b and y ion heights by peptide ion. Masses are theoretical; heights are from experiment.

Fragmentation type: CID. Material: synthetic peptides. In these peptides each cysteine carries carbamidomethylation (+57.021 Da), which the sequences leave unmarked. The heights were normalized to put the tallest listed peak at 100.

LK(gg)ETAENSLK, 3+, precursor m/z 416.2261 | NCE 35
{147.113, 5} "y1"
{178.618, 1} "b2++"
{231.140, 5} "y4++"
{243.140, 5} "b3++"
{260.197, 4} "y2"
{293.663, 12} "b4++"
{295.661, 13} "y5++"
{329.182, 48} "b5++"
{331.179, 16} "y6++"
{347.229, 10} "y3"
{356.229, 8} "b2"
{381.703, 6} "y7++"
{393.703, 32} "b6++"
{446.225, 9} "y8++"
{450.725, 5} "b7++"
{461.272, 51} "y4"
{485.272, 12} "b3"
{494.241, 4} "b8++"
{550.783, 5} "b9++"
{567.293, 21} "y9++"
{586.320, 16} "b4"
{590.314, 100} "y5"
{657.357, 18} "b5"
{661.352, 13} "y6"
{762.399, 1} "y7"
{786.399, 2} "b6"

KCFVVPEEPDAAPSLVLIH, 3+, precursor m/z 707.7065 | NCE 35
{382.245, 2} "y3"
{389.745, 12} "y7++"
{425.263, 2} "y8++"
{481.313, 3} "y4"
{495.242, 3} "b8++"
{535.270, 6} "b4"
{566.822, 44} "y11++"
{594.397, 1} "y5"
{601.282, 1} "b10++"
{631.343, 4} "y12++"
{634.338, 62} "b5"
{636.800, 10} "b11++"
{672.319, 37} "b12++"
{681.429, 2} "y6"
{744.391, 100} "y14++"
{778.482, 54} "y7"
{793.925, 5} "y15++"
{820.903, 2} "b15++"
{849.519, 9} "y8"
{860.433, 4} "b7"
{870.437, 4} "b16++"
{916.993, 1} "y17++"
{920.556, 4} "y9"
{989.476, 32} "b8"
{1035.583, 2} "y10"
{1132.636, 7} "y11"
{1343.630, 4} "b12"

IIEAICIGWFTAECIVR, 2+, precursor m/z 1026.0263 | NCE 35
{356.218, 1} "b3"
{387.271, 4} "y3"
{427.255, 8} "b4"
{498.253, 1} "y8++"
{540.339, 11} "b5"
{547.302, 20} "y4"
{676.345, 26} "y5"
{700.370, 21} "b6"
{747.382, 27} "y6"
{756.360, 7} "y12++"
{812.902, 3} "y13++"
{813.454, 25} "b7"
{848.429, 43} "y7"
{870.475, 14} "b8"
{912.942, 9} "y15++"
{969.484, 1} "y16++"
{995.498, 52} "y8"
{1056.555, 17} "b9"
{1181.577, 34} "y9"
{1203.623, 15} "b10"
{1238.599, 100} "y10"
{1304.671, 10} "b11"
{1351.683, 21} "y11"
{1375.708, 8} "b12"
{1504.750, 10} "b13"
{1511.713, 39} "y12"
{1624.797, 5} "y13"
{1664.781, 2} "b14"
{1695.835, 2} "y14"
{1777.865, 4} "b15"
{1876.934, 7} "b16"

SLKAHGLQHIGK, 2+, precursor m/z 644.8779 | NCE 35
{204.134, 11} "y2"
{317.218, 16} "y3"
{329.218, 7} "b3"
{400.255, 47} "b4"
{445.254, 9} "y8++"
{454.277, 22} "y4"
{480.772, 11} "y9++"
{486.772, 24} "b9++"
{537.314, 44} "b5"
{543.314, 89} "b10++"
{544.820, 100} "y10++"
{571.825, 56} "b11++"
{582.336, 20} "y5"
{594.336, 13} "b6"
{601.362, 16} "y11++"
{695.420, 11} "y6"
{707.420, 20} "b7"
{752.441, 73} "y7"
{835.478, 24} "b8"
{889.500, 87} "y8"
{960.537, 73} "y9"
{972.537, 29} "b9"
{1085.621, 49} "b10"
{1088.632, 7} "y10"
{1142.643, 7} "b11"